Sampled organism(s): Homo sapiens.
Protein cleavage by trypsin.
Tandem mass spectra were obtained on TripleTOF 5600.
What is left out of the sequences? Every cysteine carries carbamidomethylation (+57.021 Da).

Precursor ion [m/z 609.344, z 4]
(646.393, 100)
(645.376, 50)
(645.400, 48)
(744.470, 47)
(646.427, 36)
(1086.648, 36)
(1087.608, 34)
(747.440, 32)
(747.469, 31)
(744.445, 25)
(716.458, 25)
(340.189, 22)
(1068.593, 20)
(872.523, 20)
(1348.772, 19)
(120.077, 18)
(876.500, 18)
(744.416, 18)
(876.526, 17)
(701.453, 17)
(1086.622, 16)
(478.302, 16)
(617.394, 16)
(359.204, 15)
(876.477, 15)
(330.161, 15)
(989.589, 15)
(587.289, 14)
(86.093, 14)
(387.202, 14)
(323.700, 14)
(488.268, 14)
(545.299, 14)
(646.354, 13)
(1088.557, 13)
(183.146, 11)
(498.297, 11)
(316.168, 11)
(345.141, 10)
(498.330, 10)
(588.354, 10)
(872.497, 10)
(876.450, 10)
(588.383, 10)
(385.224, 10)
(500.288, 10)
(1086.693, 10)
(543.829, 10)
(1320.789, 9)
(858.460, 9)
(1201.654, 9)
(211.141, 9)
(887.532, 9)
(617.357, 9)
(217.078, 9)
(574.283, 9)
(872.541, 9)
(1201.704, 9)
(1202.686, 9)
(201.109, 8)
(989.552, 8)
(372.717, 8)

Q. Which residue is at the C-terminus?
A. K = lysine.

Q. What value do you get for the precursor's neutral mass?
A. 2433.347 Da; that is (m/z − 1.00728) times 4.

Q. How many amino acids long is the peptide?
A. The peptide is 21 residues long.

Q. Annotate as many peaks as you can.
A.
- 120.077: b2-NH3++
- 316.168: internal PAF
- 323.700: y6++
- 340.189: internal PLE
- 345.141: internal QSE
- 372.717: b6++
- 385.224: b3+
- 387.202: internal PAFA
- 478.302: y4+
- 498.297: b4+
- 500.288: internal PAFAI
- 617.357: y11++
- 645.376: b5+
- 646.393: y6+
- 744.445: b6+
- 747.440: y7+
- 858.460: y8-H2O+
- 872.497: b7+
- 876.477: y8+
- 989.552: y9+
- 1068.593: y10-H2O+
- 1086.622: y10+
- 1088.557: b9+
- 1201.654: b10+

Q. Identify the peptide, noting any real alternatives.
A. VRELFVQSEIFPLETPAFAIK, firm, 99%

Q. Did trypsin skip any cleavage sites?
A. After R2; 1 in total.